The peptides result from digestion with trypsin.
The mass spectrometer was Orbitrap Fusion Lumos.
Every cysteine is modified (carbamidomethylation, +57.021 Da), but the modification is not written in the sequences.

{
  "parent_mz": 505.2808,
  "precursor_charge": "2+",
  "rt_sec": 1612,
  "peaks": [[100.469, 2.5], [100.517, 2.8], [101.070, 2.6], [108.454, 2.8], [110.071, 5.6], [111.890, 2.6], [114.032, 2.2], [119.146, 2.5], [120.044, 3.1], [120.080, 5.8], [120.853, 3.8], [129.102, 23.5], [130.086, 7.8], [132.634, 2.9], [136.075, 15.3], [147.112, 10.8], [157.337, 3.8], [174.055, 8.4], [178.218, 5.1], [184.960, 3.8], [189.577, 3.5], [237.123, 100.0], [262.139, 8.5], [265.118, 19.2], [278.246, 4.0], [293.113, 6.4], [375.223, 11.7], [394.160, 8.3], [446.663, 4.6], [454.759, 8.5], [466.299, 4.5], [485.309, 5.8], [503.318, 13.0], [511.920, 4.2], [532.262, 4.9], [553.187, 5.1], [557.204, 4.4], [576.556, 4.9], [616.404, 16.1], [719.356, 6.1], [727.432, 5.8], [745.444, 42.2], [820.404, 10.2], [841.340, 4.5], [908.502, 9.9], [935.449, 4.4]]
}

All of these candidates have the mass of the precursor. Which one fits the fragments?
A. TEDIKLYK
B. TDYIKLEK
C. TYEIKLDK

It is C, TYEIKLDK. b and y ions matched to peaks: 3 for A, 3 for B and 10 for C.

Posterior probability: 99%
Fragment annotation: 129.102 y1-H2O, 130.086 y1-NH3, 136.075 imm(Y), 147.112 y1, 237.123 a2, 262.139 y2, 265.118 b2, 293.113 int. YE, 375.223 y3, 394.160 b3, 454.759 y7(2+), 485.309 y4-H2O, 503.318 y4, 616.404 y5, 727.432 y6-H2O, 745.444 y6, 908.502 y7